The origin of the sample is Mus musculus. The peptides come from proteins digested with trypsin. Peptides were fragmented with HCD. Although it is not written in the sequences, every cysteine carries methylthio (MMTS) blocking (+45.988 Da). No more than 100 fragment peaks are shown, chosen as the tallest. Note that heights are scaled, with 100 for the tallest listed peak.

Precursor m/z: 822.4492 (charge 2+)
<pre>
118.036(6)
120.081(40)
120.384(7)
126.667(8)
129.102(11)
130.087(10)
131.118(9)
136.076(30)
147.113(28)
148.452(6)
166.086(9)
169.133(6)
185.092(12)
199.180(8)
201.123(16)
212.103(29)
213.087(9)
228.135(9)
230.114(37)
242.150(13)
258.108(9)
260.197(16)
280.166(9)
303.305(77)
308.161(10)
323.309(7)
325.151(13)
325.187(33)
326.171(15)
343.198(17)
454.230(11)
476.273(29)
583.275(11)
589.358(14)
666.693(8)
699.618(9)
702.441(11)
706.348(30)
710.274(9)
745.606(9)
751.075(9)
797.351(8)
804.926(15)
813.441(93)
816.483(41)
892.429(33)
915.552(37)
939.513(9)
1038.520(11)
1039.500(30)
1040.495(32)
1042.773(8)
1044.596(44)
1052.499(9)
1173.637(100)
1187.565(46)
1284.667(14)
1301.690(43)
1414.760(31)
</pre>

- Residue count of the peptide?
  Residues: 14.

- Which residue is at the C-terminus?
  It is lysine (K).

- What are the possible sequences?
  QTLQEEVNLLSELK
Confidence: very strong

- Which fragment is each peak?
  y1-H2O: 129.102
y1-NH3: 130.087
y1: 147.113
int LS: 201.123
b2-H2O: 212.103
b2-NH3: 213.087
int NL: 228.135
b2: 230.114
int LQ: 242.150
int QE: 258.108
y2: 260.197
b3-H2O: 325.187
b3-NH3: 326.171
b3: 343.198
b4-NH3: 454.230
y4: 476.273
b5-NH3: 583.275
y5: 589.358
y6: 702.441
precursor-H2O++: 813.441
y7: 816.483
y8: 915.552
b9-NH3: 1038.520
y9: 1044.596
y10: 1173.637
y11-NH3: 1284.667
y11: 1301.690

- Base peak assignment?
  The peak at m/z 1173.637 belongs to y10, i.e. the last 10 residues (EEVNLLSELK), charge 1+.

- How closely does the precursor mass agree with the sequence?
  A theoretical m/z of 822.4462 puts the error at +3.7 ppm.

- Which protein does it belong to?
  Centromere-associated protein E (Cenpe, Q6RT24), residues 737 to 750.